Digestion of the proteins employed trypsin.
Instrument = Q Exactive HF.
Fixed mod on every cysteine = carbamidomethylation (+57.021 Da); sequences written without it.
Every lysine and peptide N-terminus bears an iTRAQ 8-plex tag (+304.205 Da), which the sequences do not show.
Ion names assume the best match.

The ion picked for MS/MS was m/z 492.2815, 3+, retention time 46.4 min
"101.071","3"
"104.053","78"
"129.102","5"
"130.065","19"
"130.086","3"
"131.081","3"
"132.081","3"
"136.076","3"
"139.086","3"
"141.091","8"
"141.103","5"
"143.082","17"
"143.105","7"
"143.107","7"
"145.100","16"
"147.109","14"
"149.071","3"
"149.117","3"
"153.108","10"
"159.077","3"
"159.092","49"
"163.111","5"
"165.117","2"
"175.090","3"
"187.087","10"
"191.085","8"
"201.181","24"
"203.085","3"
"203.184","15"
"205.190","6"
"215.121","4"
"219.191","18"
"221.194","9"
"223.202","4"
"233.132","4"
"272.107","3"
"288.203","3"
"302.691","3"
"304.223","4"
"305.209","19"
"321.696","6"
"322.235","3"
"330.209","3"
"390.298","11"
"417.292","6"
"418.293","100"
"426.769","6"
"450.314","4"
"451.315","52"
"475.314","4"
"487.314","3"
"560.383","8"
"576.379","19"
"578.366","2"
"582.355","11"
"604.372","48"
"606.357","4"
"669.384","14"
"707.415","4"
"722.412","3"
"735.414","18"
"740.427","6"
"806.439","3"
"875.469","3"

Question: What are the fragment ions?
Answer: 451.315 [y1 +K] | 582.355 [y2 +M] | 669.384 [y3 +S] | 740.427 [y4 +A] | 418.293 [b1 +L] | 604.372 [b2 +W] | 735.414 [b3 +M] | 806.439 [b4 +A] | 722.412 [y4-18] | 875.469 [b5-18] | 390.298 [a1] | 576.379 [a2] | 707.415 [a3] | 175.090 [int. MA-28] | 203.085 [int. MA] | 104.053 [imm. M] | 159.092 [imm. W] | 305.209 [cleaved tag]

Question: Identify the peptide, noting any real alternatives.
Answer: LWMASMK
Confidence: 99%
Competing matches: nothing close

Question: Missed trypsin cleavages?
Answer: No missed sites.